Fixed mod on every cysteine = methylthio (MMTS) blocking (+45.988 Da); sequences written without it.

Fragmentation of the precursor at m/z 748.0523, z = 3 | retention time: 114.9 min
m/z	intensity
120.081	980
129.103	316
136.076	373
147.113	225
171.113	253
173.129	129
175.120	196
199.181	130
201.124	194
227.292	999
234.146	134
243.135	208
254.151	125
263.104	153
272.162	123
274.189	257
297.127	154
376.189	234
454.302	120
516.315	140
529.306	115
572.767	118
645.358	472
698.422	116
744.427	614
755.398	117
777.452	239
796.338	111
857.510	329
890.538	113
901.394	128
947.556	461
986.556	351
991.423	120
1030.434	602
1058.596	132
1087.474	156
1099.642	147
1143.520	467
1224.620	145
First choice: KEDQVDDAELLELVELEVR
Certainty: very strong, 99%
Modified residues: none; Elemental formula: C96H160N24O37; Calculated monoisotopic mass: 2241.1376 Da; Precursor mass error: -1.1 ppm; Bond coverage: 10 of 18; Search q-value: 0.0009; Residues whose order the peaks leave open: K1-A8, L16-E17
Labelled peaks: 744.427 [y6], 1030.434 [b9], 645.358 [y5], 1143.520 [b10], 986.556 [y8], 857.510 [y7], 274.189 [y2], 175.120 [y1], 1099.642 [y9], 516.315 [y4], 901.394 [b8]

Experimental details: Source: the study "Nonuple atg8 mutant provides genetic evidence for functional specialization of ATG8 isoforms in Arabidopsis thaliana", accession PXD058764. The specimen is from Arabidopsis thaliana. Sample conditions: strain: Col-0; material: seedlings, 7-day-old; extract: streptavidin pull-down of biotinylated proteins, on-bead trypsin digest. Proteolysis: trypsin. Mass spectrometer: Orbitrap Exploris 480. Fragmentation method: HCD.